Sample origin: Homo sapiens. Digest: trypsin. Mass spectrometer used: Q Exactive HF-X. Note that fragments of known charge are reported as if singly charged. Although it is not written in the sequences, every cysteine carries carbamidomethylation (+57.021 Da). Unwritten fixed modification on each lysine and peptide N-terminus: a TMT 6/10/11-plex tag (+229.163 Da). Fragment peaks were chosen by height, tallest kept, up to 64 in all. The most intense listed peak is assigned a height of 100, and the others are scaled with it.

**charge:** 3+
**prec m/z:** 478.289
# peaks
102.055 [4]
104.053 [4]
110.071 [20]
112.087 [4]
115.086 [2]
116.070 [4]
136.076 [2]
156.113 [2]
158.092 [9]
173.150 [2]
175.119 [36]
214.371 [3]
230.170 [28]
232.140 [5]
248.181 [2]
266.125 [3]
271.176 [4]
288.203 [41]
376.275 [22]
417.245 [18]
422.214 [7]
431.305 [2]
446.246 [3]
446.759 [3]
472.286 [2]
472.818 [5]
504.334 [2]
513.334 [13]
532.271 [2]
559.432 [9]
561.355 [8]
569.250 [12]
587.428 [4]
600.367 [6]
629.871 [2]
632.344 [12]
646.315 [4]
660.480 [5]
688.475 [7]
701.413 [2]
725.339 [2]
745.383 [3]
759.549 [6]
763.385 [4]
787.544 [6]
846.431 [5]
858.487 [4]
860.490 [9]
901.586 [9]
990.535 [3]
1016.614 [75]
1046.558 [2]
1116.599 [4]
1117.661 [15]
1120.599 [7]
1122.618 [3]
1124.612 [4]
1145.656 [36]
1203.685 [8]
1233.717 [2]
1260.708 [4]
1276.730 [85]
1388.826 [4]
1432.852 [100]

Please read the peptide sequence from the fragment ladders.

Precursor record: m/z 478.289 | charge 3+ | neutral mass 1431.845 Da.

Reading the y ions from the C-terminus, with water plus a proton (19.018) as the start:
y1 175.119: +156.101 = R
y2 288.203: +113.084 = L/I
y3 417.245: +129.042 = E
y4 532.271: +115.026 = D
y5 646.315: +114.044 = N
y6 745.383: +99.068 = V
y7 846.431: +101.048 = T
Spacing between the final y ion and MH+: 586.42 = K(+229.16) with the terminal +229.16

b ions in order from the N-terminus, measured from a proton (1.007):
b1 587.428: +586.421 = K(+229.16) with the terminal +229.16
b2 688.475: +101.047 = T
b3 787.544: +99.069 = V
b4 901.586: +114.042 = N
b5 1016.614: +115.028 = D
b6 1145.656: +129.042 = E
End of the b ladder to MH+ - H2O: 269.19 = a gap (could be L/I + R, in either order)

It matches KTVNDELR, which is 1431.845 Da by calculation. Caveat: nothing in these steps tells L from I.

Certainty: very high, 99%
Assigned peaks:
* 1432.852 = precursor
* 1016.614 = b5
* 288.203 = y2
* 1145.656 = b6
* 175.119 = y1
* 230.170 = intact tag
* 417.245 = y3
* 1117.661 = a6
* 158.092 = y1-NH3
* 901.586 = b4
* 559.432 = a1
* 688.475 = b2
* 759.549 = a3
* 787.544 = b3
* 846.431 = y7
* 660.480 = a2
* 587.428 = b1
* 271.176 = y2-NH3
* 646.315 = y5
* 112.087 = R-NH3 immonium
* 102.055 = E immonium
* 745.383 = y6
* 472.286 = precursor-H2O³⁺
* 629.871 = b7²⁺
* 532.271 = y4